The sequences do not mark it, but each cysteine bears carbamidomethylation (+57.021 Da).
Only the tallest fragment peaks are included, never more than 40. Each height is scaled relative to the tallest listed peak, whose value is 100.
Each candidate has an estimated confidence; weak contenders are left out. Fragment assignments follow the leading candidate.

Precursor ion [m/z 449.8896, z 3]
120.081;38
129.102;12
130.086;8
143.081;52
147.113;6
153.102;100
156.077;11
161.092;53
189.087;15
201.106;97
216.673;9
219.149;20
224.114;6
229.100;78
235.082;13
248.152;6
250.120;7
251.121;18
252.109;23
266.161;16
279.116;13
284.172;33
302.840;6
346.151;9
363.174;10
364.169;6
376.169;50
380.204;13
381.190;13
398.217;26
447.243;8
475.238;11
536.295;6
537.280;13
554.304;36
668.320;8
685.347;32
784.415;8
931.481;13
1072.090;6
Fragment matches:
y1 147.11
y2 284.17
y3 398.22
y5 554.30
y6 685.35
y7 784.42
y8 931.48
b2 189.09
y1-H2O 129.10
y1-NH3 130.09
y2-H2O 266.16
y3-H2O 380.20
y3-NH3 381.19
y5-NH3 537.28
y6-NH3 668.32
a2 161.09
internal PMF 376.17
internal PMFV 475.24
imm(F) 120.08
ID: STPMFVMGVNHK
How sure: confident, 99%
Mods: none
Elemental formula: C59H94N16O16S2
Monoisotopic mass: 1346.6475 Da
Error: -0.4 ppm
Share of listed intensity explained: 45%
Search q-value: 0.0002
Organism: Proteus mirabilis
Neutral mass: 1346.647 Da
Termini: one end was not made by the enzyme
Stretches of unproven order: S1-T2, P3-M4, G8-V9

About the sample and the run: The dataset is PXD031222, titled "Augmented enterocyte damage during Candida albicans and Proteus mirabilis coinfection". The study covers Candida albicans and Proteus mirabilis HI4320. Sample conditions: strain: HI4320; medium: KBM cell culture medium; treatment: none (unconditioned medium); time: 5 h. The proteins had been digested by trypsin. The measurements were made on Q Exactive HF.